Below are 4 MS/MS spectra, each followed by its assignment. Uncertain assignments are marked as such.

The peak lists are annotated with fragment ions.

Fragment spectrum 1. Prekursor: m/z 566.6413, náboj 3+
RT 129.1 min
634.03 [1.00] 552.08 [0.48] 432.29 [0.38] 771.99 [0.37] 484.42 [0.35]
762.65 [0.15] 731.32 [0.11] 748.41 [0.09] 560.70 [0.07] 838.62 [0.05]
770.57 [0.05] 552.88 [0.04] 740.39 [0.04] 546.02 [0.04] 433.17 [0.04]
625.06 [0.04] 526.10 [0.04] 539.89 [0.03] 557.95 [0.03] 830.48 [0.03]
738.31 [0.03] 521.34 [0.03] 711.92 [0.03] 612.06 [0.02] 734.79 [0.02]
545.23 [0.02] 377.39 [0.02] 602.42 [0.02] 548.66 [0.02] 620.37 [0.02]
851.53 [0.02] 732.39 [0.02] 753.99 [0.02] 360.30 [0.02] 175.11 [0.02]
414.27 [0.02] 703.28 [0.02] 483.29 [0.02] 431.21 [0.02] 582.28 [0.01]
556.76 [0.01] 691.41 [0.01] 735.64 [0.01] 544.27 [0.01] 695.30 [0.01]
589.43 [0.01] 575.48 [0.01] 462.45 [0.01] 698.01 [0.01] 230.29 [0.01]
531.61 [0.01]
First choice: unknown

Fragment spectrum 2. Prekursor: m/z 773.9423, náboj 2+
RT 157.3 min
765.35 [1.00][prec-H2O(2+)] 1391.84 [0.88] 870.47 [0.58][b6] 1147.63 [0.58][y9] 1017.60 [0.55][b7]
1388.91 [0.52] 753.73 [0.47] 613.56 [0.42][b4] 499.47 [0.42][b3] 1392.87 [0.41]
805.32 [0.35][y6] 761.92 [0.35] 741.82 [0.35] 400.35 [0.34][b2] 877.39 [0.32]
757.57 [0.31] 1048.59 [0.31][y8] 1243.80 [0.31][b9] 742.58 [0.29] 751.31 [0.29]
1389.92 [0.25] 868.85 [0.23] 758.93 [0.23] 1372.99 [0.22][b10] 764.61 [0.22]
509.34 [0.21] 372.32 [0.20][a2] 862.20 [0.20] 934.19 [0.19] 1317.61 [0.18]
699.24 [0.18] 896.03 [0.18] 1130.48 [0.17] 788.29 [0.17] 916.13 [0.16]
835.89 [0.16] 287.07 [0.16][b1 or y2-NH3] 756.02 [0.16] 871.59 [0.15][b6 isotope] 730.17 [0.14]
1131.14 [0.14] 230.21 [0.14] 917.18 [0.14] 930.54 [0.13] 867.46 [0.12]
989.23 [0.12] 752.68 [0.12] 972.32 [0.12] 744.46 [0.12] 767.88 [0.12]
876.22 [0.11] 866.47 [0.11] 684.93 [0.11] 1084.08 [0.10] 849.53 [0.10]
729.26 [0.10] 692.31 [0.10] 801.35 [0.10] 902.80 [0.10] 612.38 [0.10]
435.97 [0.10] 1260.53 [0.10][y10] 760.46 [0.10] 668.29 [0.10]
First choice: [TMT6plex]-GIVNEQFLLQ[Deamidated]R 99%
Calculated mass: 1545.8718 Da | Precursor mass error: -1.1 ppm | Explained intensity: 37%

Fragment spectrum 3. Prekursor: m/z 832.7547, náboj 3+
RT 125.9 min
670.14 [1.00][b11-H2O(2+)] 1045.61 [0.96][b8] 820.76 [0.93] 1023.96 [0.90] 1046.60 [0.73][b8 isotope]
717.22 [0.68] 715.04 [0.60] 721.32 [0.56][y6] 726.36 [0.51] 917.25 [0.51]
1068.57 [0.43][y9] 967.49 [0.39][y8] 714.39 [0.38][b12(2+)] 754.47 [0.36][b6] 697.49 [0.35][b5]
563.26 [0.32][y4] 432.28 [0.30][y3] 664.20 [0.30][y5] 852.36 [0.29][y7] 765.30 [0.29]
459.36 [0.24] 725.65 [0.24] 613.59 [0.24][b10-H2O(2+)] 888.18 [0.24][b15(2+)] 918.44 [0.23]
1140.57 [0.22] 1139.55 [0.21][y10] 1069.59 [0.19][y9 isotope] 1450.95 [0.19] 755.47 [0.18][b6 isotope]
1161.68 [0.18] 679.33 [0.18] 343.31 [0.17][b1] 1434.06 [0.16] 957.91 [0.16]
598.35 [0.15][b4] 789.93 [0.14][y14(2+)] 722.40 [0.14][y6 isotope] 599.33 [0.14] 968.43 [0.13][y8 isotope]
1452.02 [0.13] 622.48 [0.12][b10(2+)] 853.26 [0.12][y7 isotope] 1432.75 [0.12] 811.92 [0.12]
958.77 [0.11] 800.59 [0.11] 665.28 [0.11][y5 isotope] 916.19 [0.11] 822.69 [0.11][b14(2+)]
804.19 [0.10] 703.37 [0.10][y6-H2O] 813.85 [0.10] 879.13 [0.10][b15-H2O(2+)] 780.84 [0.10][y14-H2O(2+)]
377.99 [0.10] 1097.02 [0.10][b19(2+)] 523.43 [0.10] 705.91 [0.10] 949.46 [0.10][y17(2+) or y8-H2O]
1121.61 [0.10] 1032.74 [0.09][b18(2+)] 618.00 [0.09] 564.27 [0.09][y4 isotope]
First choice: [TMT6plex]-IPSAVGYQPTLATDMGTMQER picked at isotope +1 90%
Calculated mass: 2494.2399 Da | Explained intensity: 55%

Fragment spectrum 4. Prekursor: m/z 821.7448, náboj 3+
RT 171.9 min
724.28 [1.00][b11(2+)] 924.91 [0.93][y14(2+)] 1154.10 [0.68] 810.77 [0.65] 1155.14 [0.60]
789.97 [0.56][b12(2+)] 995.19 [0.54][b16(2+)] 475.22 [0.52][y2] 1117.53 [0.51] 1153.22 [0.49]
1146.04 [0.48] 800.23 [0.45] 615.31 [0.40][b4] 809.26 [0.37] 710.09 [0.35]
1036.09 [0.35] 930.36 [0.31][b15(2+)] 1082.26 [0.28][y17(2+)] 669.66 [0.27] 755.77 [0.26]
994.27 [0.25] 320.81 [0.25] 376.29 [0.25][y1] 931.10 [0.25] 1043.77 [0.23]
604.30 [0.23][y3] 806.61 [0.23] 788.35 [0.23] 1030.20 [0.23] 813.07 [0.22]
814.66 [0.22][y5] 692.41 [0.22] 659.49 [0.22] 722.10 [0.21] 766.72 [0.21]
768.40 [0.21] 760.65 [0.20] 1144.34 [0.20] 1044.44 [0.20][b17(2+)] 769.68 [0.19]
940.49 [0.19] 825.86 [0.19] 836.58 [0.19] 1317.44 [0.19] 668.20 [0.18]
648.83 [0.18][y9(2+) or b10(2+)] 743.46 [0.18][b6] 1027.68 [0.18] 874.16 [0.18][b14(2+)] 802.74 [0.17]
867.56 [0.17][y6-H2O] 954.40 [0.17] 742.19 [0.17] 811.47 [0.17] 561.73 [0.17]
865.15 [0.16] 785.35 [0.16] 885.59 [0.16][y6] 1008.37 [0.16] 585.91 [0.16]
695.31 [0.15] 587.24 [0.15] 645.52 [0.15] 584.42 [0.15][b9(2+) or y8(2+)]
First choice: [TMT6plex]-AANEAGYFNEEMAPIEVK[TMT6plex] plus a sodium ion in place of a proton (+21.982 Da), site not determined 90%

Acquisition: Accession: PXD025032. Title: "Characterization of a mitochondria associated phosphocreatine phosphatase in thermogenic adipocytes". The material is from Mus musculus. Proteolytic enzyme: trypsin. The mass spectrometer used was Orbitrap Fusion Lumos, with CID as the fragmentation method. Fragments were measured at unit resolution, so match them within 0.5 m/z.